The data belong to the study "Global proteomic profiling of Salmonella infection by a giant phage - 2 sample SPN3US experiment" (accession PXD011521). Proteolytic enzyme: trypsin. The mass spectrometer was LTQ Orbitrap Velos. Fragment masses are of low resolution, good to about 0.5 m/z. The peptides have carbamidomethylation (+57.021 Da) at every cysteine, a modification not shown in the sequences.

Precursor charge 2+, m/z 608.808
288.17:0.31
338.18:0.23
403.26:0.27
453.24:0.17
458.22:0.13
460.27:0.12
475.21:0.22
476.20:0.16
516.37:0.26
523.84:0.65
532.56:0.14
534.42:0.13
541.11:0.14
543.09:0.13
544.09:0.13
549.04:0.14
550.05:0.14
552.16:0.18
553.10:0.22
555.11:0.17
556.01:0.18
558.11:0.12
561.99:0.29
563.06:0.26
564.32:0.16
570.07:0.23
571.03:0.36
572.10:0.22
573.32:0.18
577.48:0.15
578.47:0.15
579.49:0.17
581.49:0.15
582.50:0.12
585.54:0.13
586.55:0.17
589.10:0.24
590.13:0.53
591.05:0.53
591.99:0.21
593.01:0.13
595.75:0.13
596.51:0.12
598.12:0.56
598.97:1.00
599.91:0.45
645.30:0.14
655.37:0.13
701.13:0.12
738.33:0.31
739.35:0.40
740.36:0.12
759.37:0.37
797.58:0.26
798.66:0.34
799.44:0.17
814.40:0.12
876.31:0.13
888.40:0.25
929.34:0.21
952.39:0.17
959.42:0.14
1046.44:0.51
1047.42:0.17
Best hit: AVSAENELDIR
P(correct): 99%
Formula: C50H85N15O20; Bonds covered: 8 of 10; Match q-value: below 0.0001; Observed mass: 1215.601 Da
Matched peaks:
ion	m/z
y(2)	288.17
y(3)	403.26
y(4)	516.37
y(5)	645.30
y(6)	759.37
y(7)	888.40
y(8)	959.42
y(9)	1046.44
y(9)²⁺	523.84
b(5)	458.22
b(8)	814.40
b(9)	929.34
y(9) iso1	1047.42